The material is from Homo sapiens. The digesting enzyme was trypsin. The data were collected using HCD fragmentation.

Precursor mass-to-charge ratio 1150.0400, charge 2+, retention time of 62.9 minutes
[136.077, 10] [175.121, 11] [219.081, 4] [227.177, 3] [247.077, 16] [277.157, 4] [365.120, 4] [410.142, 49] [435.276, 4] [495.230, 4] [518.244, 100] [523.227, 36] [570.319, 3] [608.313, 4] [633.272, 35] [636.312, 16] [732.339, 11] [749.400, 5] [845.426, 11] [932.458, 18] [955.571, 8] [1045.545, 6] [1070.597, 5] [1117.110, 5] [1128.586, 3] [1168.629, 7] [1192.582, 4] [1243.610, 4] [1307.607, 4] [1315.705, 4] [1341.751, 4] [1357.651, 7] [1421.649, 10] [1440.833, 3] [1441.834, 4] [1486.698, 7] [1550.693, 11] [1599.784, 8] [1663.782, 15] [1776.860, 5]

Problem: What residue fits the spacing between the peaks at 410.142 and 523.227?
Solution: The step is 113.085; leucine or isoleucine (L/I) has residue mass 113.084 and matches it.

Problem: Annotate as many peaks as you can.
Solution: immonium Y 136.08, y(1) 175.12, a(2) 219.08, internal LI 227.18, b(2) 247.08, internal YL 277.16, b(3) 410.14, a(4) 495.23, y(4) 518.24, b(4) 523.23, a(5) 608.31, y(5) 633.27, b(5) 636.31, y(6) 732.34, b(6) 749.40, y(7) 845.43, y(8) 932.46, y(9) 1045.55, y(10)-CH4SO 1128.59, y(10) 1192.58, y(11)-CH4SO 1243.61, y(11) 1307.61, y(12)-CH4SO 1357.65, y(12) 1421.65, y(13)-CH4SO 1486.70, y(13) 1550.69, y(14)-CH4SO 1599.78, y(14) 1663.78, y(15) 1776.86

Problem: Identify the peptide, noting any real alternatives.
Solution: DMYLILENDM[Oxidation]LSLVDPMDR, 99%

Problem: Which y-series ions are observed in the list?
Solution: y1, y4, y5, y6, y7, y8, y9, y10, y11, y12, y13, y14 and y15.

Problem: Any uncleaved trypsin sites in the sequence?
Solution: Zero.

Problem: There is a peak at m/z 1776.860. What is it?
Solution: Peak m/z 1776.860 -> y(15): the last 15 residues (ILENDMLSLVDPMDR), charge 1+.

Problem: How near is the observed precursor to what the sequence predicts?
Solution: The expected m/z is 1150.0364, making the error +3.2 ppm.